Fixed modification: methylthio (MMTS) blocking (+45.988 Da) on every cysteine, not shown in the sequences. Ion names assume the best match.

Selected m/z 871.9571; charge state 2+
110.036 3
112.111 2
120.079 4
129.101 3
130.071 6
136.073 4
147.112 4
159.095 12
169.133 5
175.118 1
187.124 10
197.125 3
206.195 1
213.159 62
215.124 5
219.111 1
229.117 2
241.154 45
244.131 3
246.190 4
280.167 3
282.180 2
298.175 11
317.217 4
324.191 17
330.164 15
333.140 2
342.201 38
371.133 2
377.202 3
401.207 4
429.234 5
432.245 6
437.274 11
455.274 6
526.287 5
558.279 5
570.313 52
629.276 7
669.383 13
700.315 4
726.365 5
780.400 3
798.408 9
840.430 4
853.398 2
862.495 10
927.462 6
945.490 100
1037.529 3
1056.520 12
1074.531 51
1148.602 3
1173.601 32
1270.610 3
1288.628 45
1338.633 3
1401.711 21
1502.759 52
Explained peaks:
y1-H2O	129.101
y1	147.112
a2	213.159
internal LD	229.117
b2	241.154
y3	317.217
b3-H2O	324.191
internal TLD	330.164
b3	342.201
internal TLDV	429.234
y4	432.245
b4-H2O	437.274
b5	570.313
internal PSDTID	629.276
b6	669.383
y9	945.490
y10-H2O	1056.520
y10	1074.531
y11	1173.601
y12-H2O	1270.610
y12	1288.628
y13	1401.711
y14	1502.759
Candidate peptides:
#1 (+26.02)-TITLDVEPSDTIDAVK (0.80)
#2 anything else (0.20)

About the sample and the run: The sample was taken from Paramecium triaurelia. Recorded for this sample: strain: 51; material: whole cells; time: about 1.5 h before onset of autogamy; extract: anti-FLAG immunoprecipitation. Proteins were subjected to digestion with trypsin. The mass spectrometer used for acquisition was LTQ Orbitrap Elite.